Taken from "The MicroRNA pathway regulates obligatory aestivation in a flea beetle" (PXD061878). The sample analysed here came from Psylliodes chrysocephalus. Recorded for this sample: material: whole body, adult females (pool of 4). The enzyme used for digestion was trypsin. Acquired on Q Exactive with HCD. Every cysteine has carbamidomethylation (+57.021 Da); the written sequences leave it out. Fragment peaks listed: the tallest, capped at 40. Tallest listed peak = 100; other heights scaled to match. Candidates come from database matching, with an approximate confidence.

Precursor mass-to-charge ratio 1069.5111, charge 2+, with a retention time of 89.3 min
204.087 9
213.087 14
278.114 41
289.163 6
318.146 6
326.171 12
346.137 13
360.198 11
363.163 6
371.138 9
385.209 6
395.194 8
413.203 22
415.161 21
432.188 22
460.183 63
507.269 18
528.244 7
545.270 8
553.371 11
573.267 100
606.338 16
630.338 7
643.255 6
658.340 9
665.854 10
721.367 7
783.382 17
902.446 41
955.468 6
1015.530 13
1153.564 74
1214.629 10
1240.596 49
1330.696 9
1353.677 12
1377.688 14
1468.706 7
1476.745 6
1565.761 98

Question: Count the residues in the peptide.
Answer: The peptide has 19 residues.

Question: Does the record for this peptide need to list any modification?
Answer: Yes, list cyclisation to pyroglutamate on the N-terminus.

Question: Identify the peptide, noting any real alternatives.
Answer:
#1 (pyro)-QAYNLPDLSPTSFDVFANR (confidence 0.99)

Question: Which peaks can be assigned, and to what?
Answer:
- internal-PD, 213.087
- internal-YN, 278.114
- y2+, 289.163
- a3+, 318.146
- internal-LPD, 326.171
- b3+, 346.137
- y3+, 360.198
- internal-PDLS, 413.203
- a4+, 432.188
- b4+, 460.183
- y4+, 507.269
- a5+, 545.270
- b5+, 573.267
- y5+, 606.338
- y6+, 721.367
- y14++, 783.382
- y8+, 955.468
- y10+, 1153.564
- y11+, 1240.596
- y12+, 1353.677
- y13+, 1468.706
- y14+, 1565.761

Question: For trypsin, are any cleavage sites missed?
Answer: None.

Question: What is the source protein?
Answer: Saposin B-type domain-containing protein (PSYICH_LOCUS11030, A0A9P0D3A0), residues 620 to 638.